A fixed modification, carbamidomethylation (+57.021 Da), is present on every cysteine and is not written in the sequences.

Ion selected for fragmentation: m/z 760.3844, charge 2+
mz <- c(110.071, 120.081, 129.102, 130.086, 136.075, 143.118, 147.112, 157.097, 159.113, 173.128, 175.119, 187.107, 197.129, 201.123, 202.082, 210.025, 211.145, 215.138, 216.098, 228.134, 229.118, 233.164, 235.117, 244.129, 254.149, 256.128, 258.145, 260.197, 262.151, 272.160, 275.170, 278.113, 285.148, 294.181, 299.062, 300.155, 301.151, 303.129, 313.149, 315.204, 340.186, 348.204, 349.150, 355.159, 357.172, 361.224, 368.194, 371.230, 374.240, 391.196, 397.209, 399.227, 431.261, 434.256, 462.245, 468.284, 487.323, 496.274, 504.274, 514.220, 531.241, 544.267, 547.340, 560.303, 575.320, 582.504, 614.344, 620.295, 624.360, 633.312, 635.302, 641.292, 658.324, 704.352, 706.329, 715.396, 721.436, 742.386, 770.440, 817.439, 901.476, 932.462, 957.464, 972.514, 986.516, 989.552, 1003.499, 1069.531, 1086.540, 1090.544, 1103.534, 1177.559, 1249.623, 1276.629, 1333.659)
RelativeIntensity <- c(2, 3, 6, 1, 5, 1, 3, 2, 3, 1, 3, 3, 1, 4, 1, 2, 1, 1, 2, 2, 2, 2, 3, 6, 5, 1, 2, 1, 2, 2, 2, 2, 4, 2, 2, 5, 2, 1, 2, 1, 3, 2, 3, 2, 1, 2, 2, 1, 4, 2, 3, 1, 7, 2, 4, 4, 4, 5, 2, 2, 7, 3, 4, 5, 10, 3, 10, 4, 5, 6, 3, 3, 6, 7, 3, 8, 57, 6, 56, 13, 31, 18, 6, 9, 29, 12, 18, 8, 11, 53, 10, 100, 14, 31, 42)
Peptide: SVGVSSADLEALESR, probability 99%
Mods: none
Calculated monoisotopic mass: 1518.7526 Da
Precursor error: +1.1 ppm
Backbone bonds with an ion: 13 of 14
Measured neutral mass: 1518.754 Da
Assigned peaks: 129.10 -> int(VG-CO), 157.10 -> int(VG), 159.11 -> a2, 175.12 -> y1, 187.11 -> b2, 201.12 -> int(DL-CO), 229.12 -> int(DL), 244.13 -> b3, 262.15 -> y2, 300.16 -> int(ADL), 391.20 -> y3, 504.27 -> y4, 575.32 -> y5, 658.32 -> y13-H2O 2+, 704.35 -> y6, 817.44 -> y7, 932.46 -> y8, 1003.50 -> y9, 1090.54 -> y10, 1177.56 -> y11, 1276.63 -> y12, 1333.66 -> y13
Probably co-isolated: ASIYNAMPLEGVQK [z=2] - 147.11 -> y1, 272.16 -> b3, 275.17 -> y2, 374.24 -> y3, 431.26 -> y4, 560.30 -> y5, 770.44 -> y7, 901.48 -> y8, 972.51 -> y9, 1249.62 -> y11

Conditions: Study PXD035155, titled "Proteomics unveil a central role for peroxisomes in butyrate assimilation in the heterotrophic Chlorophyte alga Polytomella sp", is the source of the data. The material is from Polytomella sp. SAG 198.80. Total cell proteins stacked in 12% SDS-PAGE, in-gel trypsin digestion; nanoLC-MS/MS on Ultimate 3000 RSLCnano with C18 column (80 min gradient) and Q Exactive HF; label-free MS1 quantification. The sample: strain: SAG 198.80; material: cells; medium: HBP medium with butyrate (1 gC/L); time: exponential growth phase. Protease: trypsin. The instrument was Q Exactive HF.